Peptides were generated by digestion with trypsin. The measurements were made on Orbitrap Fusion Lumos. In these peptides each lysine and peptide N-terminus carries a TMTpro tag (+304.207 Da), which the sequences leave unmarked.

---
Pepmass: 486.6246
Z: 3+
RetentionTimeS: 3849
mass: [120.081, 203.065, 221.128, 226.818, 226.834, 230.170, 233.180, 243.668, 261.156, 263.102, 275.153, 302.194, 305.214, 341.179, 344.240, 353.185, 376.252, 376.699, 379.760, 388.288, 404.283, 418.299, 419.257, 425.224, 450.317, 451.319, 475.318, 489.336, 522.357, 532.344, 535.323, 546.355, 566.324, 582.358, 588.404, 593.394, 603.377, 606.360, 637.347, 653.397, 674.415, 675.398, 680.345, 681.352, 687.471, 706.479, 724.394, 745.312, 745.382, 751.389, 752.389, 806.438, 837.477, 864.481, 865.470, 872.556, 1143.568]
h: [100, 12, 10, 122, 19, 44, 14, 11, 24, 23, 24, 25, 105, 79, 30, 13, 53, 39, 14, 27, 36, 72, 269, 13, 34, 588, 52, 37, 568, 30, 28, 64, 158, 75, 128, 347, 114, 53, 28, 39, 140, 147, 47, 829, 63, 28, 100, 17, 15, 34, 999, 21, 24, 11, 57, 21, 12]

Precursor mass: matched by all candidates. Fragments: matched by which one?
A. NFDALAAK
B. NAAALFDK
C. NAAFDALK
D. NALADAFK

A

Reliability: 99%
Assigned peaks:
b4: 752.389
b3: 681.352
y1: 451.319
y2: 522.357
y3: 593.394
b1: 419.257
b2: 566.324
whole tag: 305.214
Imm-F: 120.081
a4: 724.394
b5: 865.470
y4: 706.479
a5: 837.477
internal FD: 263.102